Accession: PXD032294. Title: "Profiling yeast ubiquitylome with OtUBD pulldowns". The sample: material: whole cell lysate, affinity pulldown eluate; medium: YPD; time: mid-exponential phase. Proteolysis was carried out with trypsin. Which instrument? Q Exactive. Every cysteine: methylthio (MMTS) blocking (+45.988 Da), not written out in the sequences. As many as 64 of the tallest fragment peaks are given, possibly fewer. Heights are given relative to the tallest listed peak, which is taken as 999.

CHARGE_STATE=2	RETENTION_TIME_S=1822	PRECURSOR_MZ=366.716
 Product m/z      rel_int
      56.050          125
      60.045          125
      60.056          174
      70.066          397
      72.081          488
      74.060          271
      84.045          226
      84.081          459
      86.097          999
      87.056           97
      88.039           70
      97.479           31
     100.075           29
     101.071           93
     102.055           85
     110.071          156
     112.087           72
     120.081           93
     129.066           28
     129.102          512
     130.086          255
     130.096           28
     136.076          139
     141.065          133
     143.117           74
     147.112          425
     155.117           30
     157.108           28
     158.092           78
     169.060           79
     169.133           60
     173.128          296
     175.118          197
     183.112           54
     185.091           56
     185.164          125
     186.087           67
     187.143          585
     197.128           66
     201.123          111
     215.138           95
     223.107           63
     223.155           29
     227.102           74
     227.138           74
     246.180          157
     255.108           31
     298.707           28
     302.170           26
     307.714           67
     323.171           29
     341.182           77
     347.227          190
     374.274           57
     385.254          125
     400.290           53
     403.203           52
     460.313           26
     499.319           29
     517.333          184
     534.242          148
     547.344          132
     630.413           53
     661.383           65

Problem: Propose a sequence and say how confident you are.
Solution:
1. ANSITVK | 0.99

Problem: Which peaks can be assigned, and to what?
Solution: 147.11 y1, 246.18 y2, 347.23 y3, 460.31 y4, 547.34 y5, 661.38 y6, 186.09 b2, 129.10 y1-H2O, 130.09 y1-NH3, 169.06 b2-NH3, 255.11 b3-H2O, 158.09 a2, 302.17 SIT internal, 60.05 immonium S, 72.08 immonium V, 74.06 immonium T, 84.08 immonium K-NH3, 86.10 immonium L/I, 87.06 immonium N

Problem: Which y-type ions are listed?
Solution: y1, y2, y3, y4, y5 and y6.

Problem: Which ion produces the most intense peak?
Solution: Peak at m/z 86.097, assigned immonium L/I: the immonium ion of leucine or isoleucine.